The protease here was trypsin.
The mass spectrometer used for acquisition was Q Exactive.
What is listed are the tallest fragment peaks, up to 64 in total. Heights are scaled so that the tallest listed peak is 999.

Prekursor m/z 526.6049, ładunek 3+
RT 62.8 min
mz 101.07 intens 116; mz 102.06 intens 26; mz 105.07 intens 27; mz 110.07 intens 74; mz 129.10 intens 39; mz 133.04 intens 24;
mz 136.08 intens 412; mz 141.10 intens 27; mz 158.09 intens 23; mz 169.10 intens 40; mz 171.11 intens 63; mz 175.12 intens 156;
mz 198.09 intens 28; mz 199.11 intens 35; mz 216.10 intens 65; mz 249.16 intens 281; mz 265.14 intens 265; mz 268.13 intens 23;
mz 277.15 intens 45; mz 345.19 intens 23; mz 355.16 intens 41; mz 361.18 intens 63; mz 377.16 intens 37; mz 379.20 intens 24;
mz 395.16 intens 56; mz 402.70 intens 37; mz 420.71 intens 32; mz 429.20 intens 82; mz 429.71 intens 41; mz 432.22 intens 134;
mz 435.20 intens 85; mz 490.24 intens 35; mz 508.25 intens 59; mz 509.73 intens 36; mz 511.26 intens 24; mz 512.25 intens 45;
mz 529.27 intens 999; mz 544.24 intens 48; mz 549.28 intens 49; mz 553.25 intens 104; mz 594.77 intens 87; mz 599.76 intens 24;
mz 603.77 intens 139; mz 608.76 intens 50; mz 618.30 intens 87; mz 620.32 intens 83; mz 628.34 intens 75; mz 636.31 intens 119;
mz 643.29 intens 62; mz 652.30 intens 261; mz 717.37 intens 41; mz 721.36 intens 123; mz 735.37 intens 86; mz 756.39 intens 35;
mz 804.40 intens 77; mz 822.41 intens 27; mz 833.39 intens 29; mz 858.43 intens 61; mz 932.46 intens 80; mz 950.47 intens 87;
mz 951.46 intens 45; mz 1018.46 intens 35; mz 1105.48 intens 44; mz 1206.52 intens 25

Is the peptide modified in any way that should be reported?
Nope.

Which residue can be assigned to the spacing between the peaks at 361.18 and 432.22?
Gap 71.04: alanine (A), residue mass 71.04.

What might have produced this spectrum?
EQHLQVSQVPAGER (99%)

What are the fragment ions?
y1 +R (175.12), y3 +GE (361.18), y4 +A (432.22), y5 +P (529.27), y5++ (265.14), y6 +V (628.34), y7 +Q (756.39), b3 +EQH (395.16), b3++ (198.09), b4 +L (508.25), b5 +Q (636.31), b6 +V (735.37), b7 +S (822.41), b8 +Q (950.47), y1-NH3 (158.09), y5-H2O (511.26), y5-NH3 (512.25), b3-H2O (377.16), b4-H2O (490.24), b5-H2O (618.30), b6-H2O (717.37), b7-H2O (804.40), b7-H2O++ (402.70), b8-H2O (932.46), a1 (102.06), internal PA-CO (141.10), internal PA (169.10), internal SQ (216.10), internal PAGE (355.16), imm(Q) (101.07), imm(H) (110.07)
Probably co-isolated: LYPTSC[+57.0215]HTAC[+57.0215]TLR (3+, m/z 527.25): b2 (277.15), y4 (549.28), y5 (620.32), y6 (721.36), y7 (858.43), y8 (1018.46), y9 (1105.48)